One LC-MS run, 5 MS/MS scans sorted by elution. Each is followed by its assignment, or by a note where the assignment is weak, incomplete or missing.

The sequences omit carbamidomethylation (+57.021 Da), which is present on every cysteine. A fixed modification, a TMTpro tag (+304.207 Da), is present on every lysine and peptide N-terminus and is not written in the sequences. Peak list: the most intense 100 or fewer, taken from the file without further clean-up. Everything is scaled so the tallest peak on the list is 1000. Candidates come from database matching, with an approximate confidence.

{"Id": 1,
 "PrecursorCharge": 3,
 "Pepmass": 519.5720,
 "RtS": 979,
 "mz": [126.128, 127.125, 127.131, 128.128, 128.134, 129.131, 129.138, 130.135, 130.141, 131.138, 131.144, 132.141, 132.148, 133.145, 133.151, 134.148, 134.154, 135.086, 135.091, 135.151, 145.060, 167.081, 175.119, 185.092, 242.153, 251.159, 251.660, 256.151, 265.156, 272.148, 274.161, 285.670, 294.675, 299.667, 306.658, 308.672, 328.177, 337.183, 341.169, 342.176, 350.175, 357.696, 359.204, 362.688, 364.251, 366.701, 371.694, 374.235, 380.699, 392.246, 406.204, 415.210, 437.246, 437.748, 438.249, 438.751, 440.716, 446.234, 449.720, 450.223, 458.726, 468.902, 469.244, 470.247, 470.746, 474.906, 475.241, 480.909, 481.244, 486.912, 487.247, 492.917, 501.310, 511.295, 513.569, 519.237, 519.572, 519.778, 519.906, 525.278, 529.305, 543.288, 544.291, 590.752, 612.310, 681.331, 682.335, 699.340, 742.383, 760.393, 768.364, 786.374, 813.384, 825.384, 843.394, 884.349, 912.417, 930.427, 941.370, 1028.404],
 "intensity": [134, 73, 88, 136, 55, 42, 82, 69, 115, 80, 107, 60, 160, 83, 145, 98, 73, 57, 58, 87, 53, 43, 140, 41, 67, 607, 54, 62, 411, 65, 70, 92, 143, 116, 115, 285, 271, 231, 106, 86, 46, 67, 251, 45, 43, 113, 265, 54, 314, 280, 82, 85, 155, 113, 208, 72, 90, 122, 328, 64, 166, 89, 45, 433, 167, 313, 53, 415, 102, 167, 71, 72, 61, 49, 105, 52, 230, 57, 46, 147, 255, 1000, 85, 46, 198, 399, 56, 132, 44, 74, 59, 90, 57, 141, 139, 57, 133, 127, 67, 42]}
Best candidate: SHSGSSS[+79.9663]PSPSR (prob. 95%)
Modified residues: phosphorylation on S7; Mass error: -0.7 ppm; Matched intensity: 61%
Marked peaks:
| m/z | ion |
|---|---|
| 126.128 | reporter ion |
| 127.125 | reporter ion |
| 127.131 | reporter ion |
| 128.128 | reporter ion |
| 128.134 | reporter ion |
| 129.131 | reporter ion |
| 129.138 | reporter ion |
| 130.135 | reporter ion |
| 130.141 | reporter ion |
| 131.138 | reporter ion |
| 131.144 | reporter ion |
| 132.141 | reporter ion |
| 132.148 | reporter ion |
| 133.145 | reporter ion |
| 133.151 | reporter ion |
| 134.148 | reporter ion |
| 134.154 | reporter ion |
| 135.151 | reporter ion |
| 145.060 | int(SG) |
| 167.081 | int(PS-H2O) |
| 175.119 | y1+ |
| 185.092 | int(PS) |
| 256.151 | b2-H2O++ |
| 265.156 | b2++ |
| 272.148 | y5++ |
| 299.667 | b3-H2O++ |
| 306.658 | y6-H3PO4++ |
| 308.672 | b3++ |
| 328.177 | b4-H2O++ |
| 337.183 | b4++ |
| 342.176 | y3-NH3+ |
| 350.175 | y7-H3PO4++ |
| 359.204 | y3+ |
| 364.251 | a1+ |
| 371.694 | b5-H2O++ |
| 380.699 | b5++ |
| 392.246 | b1+ |
| 415.210 | b6-H2O++ |
| 446.234 | y4+ |
| 458.726 | b7-H3PO4++ |
| 486.912 | precursor-H3PO4+++ |
| 487.247 | precursor-H3PO4+++ M+1 |
| 501.310 | a2+ |
| 511.295 | b2-H2O+ |
| 513.569 | precursor-H2O+++ |
| 519.572 | precursor+++ |
| 519.906 | precursor+++ M+1 |
| 525.278 | y5-H2O+ |
| 529.305 | b2+ |
| 543.288 | y5+ |
| 544.291 | y5+ M+1 |
| 590.752 | b9-H2O++ |
| 612.310 | y6-H3PO4+ |
| 699.340 | y7-H3PO4+ |
| 742.383 | b5-H2O+ |
| 760.393 | b5+ |
| 786.374 | y8-H3PO4+ |
| 843.394 | y9-H3PO4+ |
| 884.349 | y8+ |
| 930.427 | y10-H3PO4+ |
| 941.370 | y9+ |
| 1028.404 | y10+ |

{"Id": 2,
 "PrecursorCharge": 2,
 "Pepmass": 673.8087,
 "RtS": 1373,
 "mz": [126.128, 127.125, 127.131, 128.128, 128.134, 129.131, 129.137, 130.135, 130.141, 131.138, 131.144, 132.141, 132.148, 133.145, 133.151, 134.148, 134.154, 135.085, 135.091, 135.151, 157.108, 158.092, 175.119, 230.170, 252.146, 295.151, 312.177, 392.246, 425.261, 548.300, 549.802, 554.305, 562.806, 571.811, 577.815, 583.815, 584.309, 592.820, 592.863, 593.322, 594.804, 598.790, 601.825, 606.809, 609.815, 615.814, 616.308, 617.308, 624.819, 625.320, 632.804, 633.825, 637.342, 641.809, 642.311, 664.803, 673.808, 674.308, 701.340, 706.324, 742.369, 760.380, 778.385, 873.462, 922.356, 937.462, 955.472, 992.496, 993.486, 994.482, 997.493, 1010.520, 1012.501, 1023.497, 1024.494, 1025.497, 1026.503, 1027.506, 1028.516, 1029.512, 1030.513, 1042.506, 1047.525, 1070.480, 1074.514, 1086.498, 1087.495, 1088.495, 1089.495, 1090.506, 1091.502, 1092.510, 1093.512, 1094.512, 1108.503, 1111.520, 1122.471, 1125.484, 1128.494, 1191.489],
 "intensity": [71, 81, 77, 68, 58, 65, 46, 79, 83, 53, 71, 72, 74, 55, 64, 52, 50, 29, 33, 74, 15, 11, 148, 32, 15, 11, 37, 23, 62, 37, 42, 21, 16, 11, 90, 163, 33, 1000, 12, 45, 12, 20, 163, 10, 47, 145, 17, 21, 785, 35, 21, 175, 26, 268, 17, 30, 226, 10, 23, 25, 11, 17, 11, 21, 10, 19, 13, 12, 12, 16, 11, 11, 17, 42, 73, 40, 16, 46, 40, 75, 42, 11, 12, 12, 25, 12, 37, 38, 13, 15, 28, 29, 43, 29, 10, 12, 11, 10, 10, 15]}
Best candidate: SS[+79.9663]SM[+15.9949]ELHR (prob. 50%) or SSS[+79.9663]M[+15.9949]ELHR (prob. 45%)
The doubt is over which residue is modified.
Marked peaks for the leading candidate:
| m/z | ion |
|---|---|
| 126.128 | reporter ion |
| 127.125 | reporter ion |
| 127.131 | reporter ion |
| 128.128 | reporter ion |
| 128.134 | reporter ion |
| 129.131 | reporter ion |
| 129.137 | reporter ion |
| 130.135 | reporter ion |
| 130.141 | reporter ion |
| 131.138 | reporter ion |
| 131.144 | reporter ion |
| 132.141 | reporter ion |
| 132.148 | reporter ion |
| 133.145 | reporter ion |
| 133.151 | reporter ion |
| 134.148 | reporter ion |
| 134.154 | reporter ion |
| 135.151 | reporter ion |
| 157.108 | y1-H2O+ |
| 158.092 | y1-NH3+ |
| 175.119 | y1+ |
| 295.151 | y2-NH3+ |
| 312.177 | y2+ |
| 392.246 | b1+ |
| 425.261 | y3+ |
| 548.300 | b3-H3PO4+ |
| 554.305 | y4+ |
| 624.819 | precursor-H3PO4++ |
| 625.320 | precursor-H3PO4++ M+1 |
| 637.342 | y5-CH4SO+ |
| 641.809 | precursor-CH4SO++ |
| 642.311 | precursor-CH4SO++ M+1 |
| 664.803 | precursor-H2O++ |
| 673.808 | precursor++ |
| 674.308 | precursor++ M+1 |
| 701.340 | y5+ |
| 922.356 | b5+ |
| 937.462 | b6-H3PO4+ |
| 1074.514 | b7-H3PO4+ |
| 1108.503 | b7-CH4SO+ |

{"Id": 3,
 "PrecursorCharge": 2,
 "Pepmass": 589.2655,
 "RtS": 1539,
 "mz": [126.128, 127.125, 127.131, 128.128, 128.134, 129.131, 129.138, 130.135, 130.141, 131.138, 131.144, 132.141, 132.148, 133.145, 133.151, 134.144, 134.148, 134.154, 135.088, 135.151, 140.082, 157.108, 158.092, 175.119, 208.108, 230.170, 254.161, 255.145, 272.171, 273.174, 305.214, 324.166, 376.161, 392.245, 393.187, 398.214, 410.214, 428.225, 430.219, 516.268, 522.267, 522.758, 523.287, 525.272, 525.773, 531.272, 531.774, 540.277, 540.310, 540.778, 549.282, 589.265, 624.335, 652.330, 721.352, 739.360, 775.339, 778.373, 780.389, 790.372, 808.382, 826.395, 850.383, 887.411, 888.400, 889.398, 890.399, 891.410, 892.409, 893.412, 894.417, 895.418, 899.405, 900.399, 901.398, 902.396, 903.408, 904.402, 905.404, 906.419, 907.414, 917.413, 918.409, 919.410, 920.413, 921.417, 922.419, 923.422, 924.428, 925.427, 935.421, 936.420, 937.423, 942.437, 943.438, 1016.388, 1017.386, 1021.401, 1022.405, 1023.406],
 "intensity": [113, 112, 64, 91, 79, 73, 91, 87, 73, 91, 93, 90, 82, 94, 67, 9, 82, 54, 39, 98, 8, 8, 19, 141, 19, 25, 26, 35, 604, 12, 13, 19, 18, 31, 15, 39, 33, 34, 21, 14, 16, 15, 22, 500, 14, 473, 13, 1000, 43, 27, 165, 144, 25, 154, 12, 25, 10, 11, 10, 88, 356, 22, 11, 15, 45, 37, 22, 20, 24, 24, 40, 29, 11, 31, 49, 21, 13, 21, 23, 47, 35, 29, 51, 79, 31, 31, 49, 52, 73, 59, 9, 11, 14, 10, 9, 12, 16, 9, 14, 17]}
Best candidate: SMESS[+79.9663]PR (prob. 99%)
Modified residues: phosphorylation on S5; Mass error: -0.5 ppm; Matched intensity: 61%
Marked peaks:
| m/z | ion |
|---|---|
| 126.128 | reporter ion |
| 127.125 | reporter ion |
| 127.131 | reporter ion |
| 128.128 | reporter ion |
| 128.134 | reporter ion |
| 129.131 | reporter ion |
| 129.138 | reporter ion |
| 130.135 | reporter ion |
| 130.141 | reporter ion |
| 131.138 | reporter ion |
| 131.144 | reporter ion |
| 132.141 | reporter ion |
| 132.148 | reporter ion |
| 133.145 | reporter ion |
| 133.151 | reporter ion |
| 134.144 | reporter ion |
| 134.148 | reporter ion |
| 134.154 | reporter ion |
| 135.151 | reporter ion |
| 157.108 | y1-H2O+ |
| 158.092 | y1-NH3+ |
| 175.119 | y1+ |
| 254.161 | y2-H2O+ |
| 255.145 | y2-NH3+ |
| 272.171 | y2+ |
| 273.174 | y2+ M+1 |
| 305.214 | intact tag |
| 392.245 | b1+ |
| 428.225 | y4-H3PO4+ |
| 523.287 | b2+ |
| 540.277 | precursor-H3PO4++ |
| 540.778 | precursor-H3PO4++ M+1 |
| 589.265 | precursor++ |
| 624.335 | a3+ |
| 652.330 | b3+ |
| 721.352 | b4-H2O+ |
| 739.360 | b4+ |
| 808.382 | b5-H3PO4+ |

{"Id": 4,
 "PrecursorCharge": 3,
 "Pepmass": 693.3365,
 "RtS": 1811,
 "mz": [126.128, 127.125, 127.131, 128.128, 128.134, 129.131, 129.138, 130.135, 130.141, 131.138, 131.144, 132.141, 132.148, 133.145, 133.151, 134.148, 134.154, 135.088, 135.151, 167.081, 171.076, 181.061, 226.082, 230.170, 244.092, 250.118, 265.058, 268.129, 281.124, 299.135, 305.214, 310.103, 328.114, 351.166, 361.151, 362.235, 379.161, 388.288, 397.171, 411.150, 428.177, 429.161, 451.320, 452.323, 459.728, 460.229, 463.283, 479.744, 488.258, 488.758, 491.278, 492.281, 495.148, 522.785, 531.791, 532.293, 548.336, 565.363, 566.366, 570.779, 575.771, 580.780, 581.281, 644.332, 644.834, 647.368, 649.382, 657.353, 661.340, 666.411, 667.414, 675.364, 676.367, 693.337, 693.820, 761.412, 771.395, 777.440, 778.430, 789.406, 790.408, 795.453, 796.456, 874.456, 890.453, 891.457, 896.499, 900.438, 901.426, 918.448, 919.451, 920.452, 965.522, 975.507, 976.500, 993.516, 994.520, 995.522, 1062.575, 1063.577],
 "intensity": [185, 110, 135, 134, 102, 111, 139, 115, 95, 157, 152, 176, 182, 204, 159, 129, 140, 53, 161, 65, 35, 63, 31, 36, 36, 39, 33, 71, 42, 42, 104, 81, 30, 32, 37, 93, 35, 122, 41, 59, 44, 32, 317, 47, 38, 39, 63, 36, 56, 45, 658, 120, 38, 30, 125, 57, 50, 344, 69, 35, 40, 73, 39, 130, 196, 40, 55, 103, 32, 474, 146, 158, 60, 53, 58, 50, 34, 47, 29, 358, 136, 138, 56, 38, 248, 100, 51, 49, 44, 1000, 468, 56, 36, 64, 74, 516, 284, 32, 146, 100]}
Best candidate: GEPSNEPS[+79.9663]TETNK (prob. 95%)
Modified residues: phosphorylation on S8; Mass error: +0.7 ppm; Matched intensity: 78%
Marked peaks:
| m/z | ion |
|---|---|
| 126.128 | reporter ion |
| 127.125 | reporter ion |
| 127.131 | reporter ion |
| 128.128 | reporter ion |
| 128.134 | reporter ion |
| 129.131 | reporter ion |
| 129.138 | reporter ion |
| 130.135 | reporter ion |
| 130.141 | reporter ion |
| 131.138 | reporter ion |
| 131.144 | reporter ion |
| 132.141 | reporter ion |
| 132.148 | reporter ion |
| 133.145 | reporter ion |
| 133.151 | reporter ion |
| 134.148 | reporter ion |
| 134.154 | reporter ion |
| 135.151 | reporter ion |
| 226.082 | int(NE-H2O) |
| 244.092 | int(NE) |
| 265.058 | int(PS[+79.9663]) |
| 281.124 | int(PSN-H2O) |
| 299.135 | int(PSN) |
| 305.214 | intact tag |
| 362.235 | b1+ |
| 428.177 | int(EPSN) |
| 451.320 | y1+ |
| 452.323 | y1+ M+1 |
| 463.283 | a2+ |
| 491.278 | b2+ |
| 492.281 | b2+ M+1 |
| 495.148 | int(EPS[+79.9663]T) |
| 531.791 | y7-H3PO4++ |
| 532.293 | y7-H3PO4++ M+1 |
| 548.336 | y2-NH3+ |
| 565.363 | y2+ |
| 566.366 | y2+ M+1 |
| 580.780 | y7++ |
| 581.281 | y7++ M+1 |
| 647.368 | a4+ |
| 649.382 | y3-NH3+ |
| 657.353 | b4-H2O+ |
| 666.411 | y3+ |
| 667.414 | y3+ M+1 |
| 675.364 | b4+ |
| 676.367 | b4+ M+1 |
| 693.337 | precursor+++ |
| 761.412 | a5+ |
| 771.395 | b5-H2O+ |
| 777.440 | y4-H2O+ |
| 778.430 | y4-NH3+ |
| 789.406 | b5+ |
| 790.408 | b5+ M+1 |
| 795.453 | y4+ |
| 796.456 | y4+ M+1 |
| 890.453 | a6+ |
| 891.457 | a6+ M+1 |
| 896.499 | y5+ |
| 900.438 | b6-H2O+ |
| 901.426 | b6-NH3+ |
| 918.448 | b6+ |
| 919.451 | b6+ M+1 |
| 920.452 | b6+ M+2 |
| 965.522 | y6-H3PO4+ |
| 1062.575 | y7-H3PO4+ |
| 1063.577 | y7-H3PO4+ M+1 |

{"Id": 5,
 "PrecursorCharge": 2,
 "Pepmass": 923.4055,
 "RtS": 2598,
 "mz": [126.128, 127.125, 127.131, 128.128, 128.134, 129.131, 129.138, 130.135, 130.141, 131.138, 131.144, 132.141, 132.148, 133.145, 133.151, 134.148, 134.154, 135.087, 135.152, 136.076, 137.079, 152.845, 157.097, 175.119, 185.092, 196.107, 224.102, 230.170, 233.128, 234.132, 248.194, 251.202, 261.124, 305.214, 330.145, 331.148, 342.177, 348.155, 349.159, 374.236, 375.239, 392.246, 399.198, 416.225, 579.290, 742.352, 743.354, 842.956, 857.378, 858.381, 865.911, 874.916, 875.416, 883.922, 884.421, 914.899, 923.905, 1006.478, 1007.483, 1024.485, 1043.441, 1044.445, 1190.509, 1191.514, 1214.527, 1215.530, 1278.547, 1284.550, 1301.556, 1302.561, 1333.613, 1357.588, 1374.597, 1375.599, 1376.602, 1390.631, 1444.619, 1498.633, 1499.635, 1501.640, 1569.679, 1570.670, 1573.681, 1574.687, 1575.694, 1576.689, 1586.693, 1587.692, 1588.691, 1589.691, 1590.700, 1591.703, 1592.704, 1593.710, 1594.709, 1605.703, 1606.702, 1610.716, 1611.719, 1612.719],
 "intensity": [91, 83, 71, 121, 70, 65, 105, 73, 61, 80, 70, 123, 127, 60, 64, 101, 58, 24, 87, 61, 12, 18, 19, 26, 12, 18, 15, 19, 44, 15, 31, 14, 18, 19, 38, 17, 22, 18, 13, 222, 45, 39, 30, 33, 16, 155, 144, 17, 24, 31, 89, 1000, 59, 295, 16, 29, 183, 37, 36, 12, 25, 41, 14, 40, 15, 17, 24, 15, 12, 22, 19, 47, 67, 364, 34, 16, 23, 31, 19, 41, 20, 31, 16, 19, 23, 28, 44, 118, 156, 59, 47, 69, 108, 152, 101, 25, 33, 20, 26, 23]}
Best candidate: S[+79.9663]PSFGEDYYGPSR (prob. 90%)
Modified residues: phosphorylation on S1; Mass error: +1.2 ppm; Matched intensity: 35%
Marked peaks:
| m/z | ion |
|---|---|
| 126.128 | reporter ion |
| 127.125 | reporter ion |
| 127.131 | reporter ion |
| 128.128 | reporter ion |
| 128.134 | reporter ion |
| 129.131 | reporter ion |
| 129.138 | reporter ion |
| 130.135 | reporter ion |
| 130.141 | reporter ion |
| 131.138 | reporter ion |
| 131.144 | reporter ion |
| 132.141 | reporter ion |
| 132.148 | reporter ion |
| 133.145 | reporter ion |
| 133.151 | reporter ion |
| 134.148 | reporter ion |
| 134.154 | reporter ion |
| 135.152 | reporter ion |
| 136.076 | imm(Y) |
| 137.079 | imm(Y) M+1 |
| 175.119 | y1+ |
| 305.214 | intact tag |
| 342.177 | y3-NH3+ |
| 399.198 | y4-NH3+ |
| 416.225 | y4+ |
| 579.290 | y5+ |
| 742.352 | y6+ |
| 743.354 | y6+ M+1 |
| 857.378 | y7+ |
| 914.899 | precursor-NH3++ |
| 1006.478 | b7-H3PO4+ |
| 1007.483 | b7-H3PO4+ M+1 |
| 1043.441 | y9+ |
| 1190.509 | y10+ |
| 1374.597 | y12+ |

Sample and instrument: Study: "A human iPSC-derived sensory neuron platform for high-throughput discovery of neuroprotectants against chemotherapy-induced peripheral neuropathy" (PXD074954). The origin of the sample is Homo sapiens. The study builds a human iPSC-derived sensory neuron model of paclitaxel-induced axon degeneration and screens kinase inhibitors for neuroprotection, identifying STE20 kinases (MAP4K4, MINK1, TNIK) as targets. This dataset holds the 24 high-pH reversed-phase fractions of one TMTpro 18plex phosphoproteome multiplex, in which the compared conditions are mixed within each run. Conditions of this sample: run type: fraction series; extract: Fe-NTA phosphopeptide enrichment; fraction: 19. The peptides come from proteins digested with trypsin. These are HCD spectra acquired on Orbitrap Ascend.